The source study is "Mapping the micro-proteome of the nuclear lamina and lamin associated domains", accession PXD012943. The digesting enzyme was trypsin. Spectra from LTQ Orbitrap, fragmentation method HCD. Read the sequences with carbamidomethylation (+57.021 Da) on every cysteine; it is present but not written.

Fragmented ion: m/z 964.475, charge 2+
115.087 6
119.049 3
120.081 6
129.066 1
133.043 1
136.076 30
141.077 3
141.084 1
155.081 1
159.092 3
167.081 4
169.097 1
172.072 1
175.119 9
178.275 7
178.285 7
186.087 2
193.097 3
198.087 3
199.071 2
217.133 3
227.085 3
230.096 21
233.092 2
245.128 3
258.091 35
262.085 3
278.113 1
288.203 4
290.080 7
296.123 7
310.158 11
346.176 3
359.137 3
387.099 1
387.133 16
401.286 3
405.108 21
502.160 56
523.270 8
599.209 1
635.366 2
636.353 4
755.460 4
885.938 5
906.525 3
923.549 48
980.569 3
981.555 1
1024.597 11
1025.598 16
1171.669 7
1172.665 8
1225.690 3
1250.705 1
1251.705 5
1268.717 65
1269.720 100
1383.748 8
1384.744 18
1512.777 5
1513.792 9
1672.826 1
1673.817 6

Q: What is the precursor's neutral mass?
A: By the relation M = (m/z − 1.00728) × 2, M is 1926.935 Da.

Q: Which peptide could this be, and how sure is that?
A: SAPCEDPFTPAK[Biotin]ILR, highly likely

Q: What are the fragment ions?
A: 175.119 y1 | 288.203 y2 | 401.286 y3 | 755.460 y4 | 923.549 y6 | 1024.597 y7 | 1171.669 y8 | 1268.717 y9 | 1383.748 y10 | 1512.777 y11 | 1672.826 y12 | 906.525 y6-NH3 | 1250.705 y9-H2O | 346.176 PFT internal | 387.099 CED-H2O internal | 387.133 PCE internal | 405.108 CED internal | 502.160 PCED internal | 523.270 PAK[Biotin] internal | 599.209 PCEDP internal | 636.353 PAK[Biotin]I internal | 120.081 immonium F | 133.043 immonium C(cam) | 1172.665 y8 isotope | 1269.720 y9 isotope | 1513.792 y11 isotope

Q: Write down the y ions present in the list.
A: y1, y2, y3, y4, y6, y7, y8, y9, y10, y11 and y12.

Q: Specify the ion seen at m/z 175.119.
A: That peak, m/z 175.119, is y1: the last residue (R), charge 1+.

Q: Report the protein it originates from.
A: Nuclear pore complex protein Nup153 (Nup153, E9Q3G8), residues 586 to 600.

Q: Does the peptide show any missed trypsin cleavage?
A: No missed cleavages.